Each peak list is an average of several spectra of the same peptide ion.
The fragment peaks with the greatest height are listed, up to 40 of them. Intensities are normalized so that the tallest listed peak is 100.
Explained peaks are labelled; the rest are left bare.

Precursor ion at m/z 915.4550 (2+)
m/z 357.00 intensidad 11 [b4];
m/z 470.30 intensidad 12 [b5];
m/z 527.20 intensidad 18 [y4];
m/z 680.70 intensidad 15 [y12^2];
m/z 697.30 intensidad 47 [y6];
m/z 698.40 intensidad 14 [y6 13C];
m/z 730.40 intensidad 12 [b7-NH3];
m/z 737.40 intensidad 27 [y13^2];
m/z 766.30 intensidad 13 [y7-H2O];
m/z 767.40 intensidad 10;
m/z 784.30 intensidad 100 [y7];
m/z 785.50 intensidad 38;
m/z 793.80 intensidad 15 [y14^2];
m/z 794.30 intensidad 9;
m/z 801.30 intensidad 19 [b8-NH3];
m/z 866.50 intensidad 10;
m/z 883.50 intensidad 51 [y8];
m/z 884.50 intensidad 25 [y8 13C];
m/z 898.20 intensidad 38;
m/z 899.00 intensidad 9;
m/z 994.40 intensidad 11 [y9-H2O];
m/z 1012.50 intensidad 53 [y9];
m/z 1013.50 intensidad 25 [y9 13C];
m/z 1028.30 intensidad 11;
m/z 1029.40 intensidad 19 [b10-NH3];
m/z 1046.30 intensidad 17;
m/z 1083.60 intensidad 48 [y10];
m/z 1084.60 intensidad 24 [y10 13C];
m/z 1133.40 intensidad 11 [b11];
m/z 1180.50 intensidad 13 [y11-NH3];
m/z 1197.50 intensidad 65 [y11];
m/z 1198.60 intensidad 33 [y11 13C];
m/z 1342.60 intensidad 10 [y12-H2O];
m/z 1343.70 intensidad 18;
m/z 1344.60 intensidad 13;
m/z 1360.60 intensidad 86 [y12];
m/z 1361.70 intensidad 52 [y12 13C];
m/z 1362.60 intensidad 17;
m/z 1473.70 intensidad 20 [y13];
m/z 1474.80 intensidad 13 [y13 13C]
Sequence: GGEIIYNAEVSGLNEHK
Assignment confidence: almost certain, 99%
Runners-up: nothing close
Mods: none
Formula: C79H124N22O28
Calculated monoisotopic mass: 1828.8955 Da
Explained intensity: 82%
Source protein: L-2-hydroxyglutarate dehydrogenase (lhgD, P37339)
Protein positions: 162-178
Order taken from the database: G1-E3, G12-L13, N14-K17

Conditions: The biological source of the sample is Escherichia coli. Frag. method: CID. MS2 resolution: low (0.5 m/z tolerance).